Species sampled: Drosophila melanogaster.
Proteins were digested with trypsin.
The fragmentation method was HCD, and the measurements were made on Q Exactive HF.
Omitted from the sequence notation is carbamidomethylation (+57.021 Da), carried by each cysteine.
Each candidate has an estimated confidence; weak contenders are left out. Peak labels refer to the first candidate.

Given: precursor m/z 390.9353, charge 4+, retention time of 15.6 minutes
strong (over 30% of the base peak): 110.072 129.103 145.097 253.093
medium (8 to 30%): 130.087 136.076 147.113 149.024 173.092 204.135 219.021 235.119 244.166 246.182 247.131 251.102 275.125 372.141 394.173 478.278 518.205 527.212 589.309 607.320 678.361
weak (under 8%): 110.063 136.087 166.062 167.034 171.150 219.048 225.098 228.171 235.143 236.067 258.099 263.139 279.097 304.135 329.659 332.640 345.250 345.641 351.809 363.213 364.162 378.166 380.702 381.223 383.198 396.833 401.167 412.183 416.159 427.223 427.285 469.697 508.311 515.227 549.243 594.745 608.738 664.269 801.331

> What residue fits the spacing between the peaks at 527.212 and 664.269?
Peak-to-peak difference 137.057; matches histidine (H), residue mass 137.059.

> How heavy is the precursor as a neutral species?
1559.712 Da = 4 × (m/z − 1.00728).

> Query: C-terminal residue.
It is lysine (K).

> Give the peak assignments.
147.113,y1
246.182,y2
345.250,y3
508.311,y4
380.702,y6 2+
253.093,b2
527.212,b4
664.269,b5
332.640,b5 2+
801.331,b6
401.167,b6 2+
469.697,b7 2+
351.809,b8 3+
608.738,b9 2+
129.103,y1-H2O
130.087,y1-NH3
228.171,y2-H2O
372.141,b3-H2O
518.205,b8-H2O 2+
225.098,a2
235.143,int YV-CO
247.131,int HH-CO
251.102,int DY-CO
263.139,int YV
275.125,int HH
279.097,int DY
378.166,int DYV
412.183,int HHH
416.159,int HDY
515.227,int HDYV
549.243,int HHHH
110.072,immonium H
136.076,immonium Y

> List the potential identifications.
DHHHHHHDYVVK
How sure: confident

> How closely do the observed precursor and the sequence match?
-0.6 ppm, based on a calculated m/z of 390.9355.